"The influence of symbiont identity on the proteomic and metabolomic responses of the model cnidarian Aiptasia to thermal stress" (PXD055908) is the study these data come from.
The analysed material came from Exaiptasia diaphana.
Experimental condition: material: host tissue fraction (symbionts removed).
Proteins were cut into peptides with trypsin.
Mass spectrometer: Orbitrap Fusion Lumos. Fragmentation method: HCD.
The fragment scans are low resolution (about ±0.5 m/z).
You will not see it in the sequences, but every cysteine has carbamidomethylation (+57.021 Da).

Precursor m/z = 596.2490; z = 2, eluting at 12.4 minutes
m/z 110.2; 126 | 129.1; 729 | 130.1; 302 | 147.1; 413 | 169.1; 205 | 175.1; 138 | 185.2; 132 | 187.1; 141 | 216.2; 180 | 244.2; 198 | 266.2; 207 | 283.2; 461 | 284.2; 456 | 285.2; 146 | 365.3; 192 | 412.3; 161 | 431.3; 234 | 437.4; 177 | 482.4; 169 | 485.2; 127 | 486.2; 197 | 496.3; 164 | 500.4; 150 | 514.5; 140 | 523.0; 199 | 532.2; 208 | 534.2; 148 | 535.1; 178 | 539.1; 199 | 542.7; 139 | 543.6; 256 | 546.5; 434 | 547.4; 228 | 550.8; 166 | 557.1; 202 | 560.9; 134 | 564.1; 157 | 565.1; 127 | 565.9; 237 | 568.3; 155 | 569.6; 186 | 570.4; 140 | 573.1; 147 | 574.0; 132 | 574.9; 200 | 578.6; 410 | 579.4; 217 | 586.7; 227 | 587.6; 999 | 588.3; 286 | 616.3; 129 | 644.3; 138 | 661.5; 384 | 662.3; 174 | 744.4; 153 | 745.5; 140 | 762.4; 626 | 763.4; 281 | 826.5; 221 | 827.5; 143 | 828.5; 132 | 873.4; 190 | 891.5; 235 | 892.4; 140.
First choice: EGNETDDFHK
Estimated probability: 99%
Lower-ranked matches: nothing close
Chemical formula: C49H70N14O21
Monoisotopic mass: 1190.4840 Da
Mass error: -0.5 ppm
Matched intensity: 41%
Cleavages seen: 7 of 9
Neutral mass: 1190.483 Da
Fragment annotation:
110.2	imm H
129.1	y1-H2O
147.1	y1
169.1	b2-H2O
187.1	b2
266.2	y2-H2O
283.2	b3-H2O
431.3	y3
546.5	y4
587.6	precursor-H2O++
644.3	y5-NH3
661.5	y5
662.3	y5 iso1
762.4	y6
763.4	y6 iso1
873.4	y7-H2O
891.5	y7
892.4	y7 iso1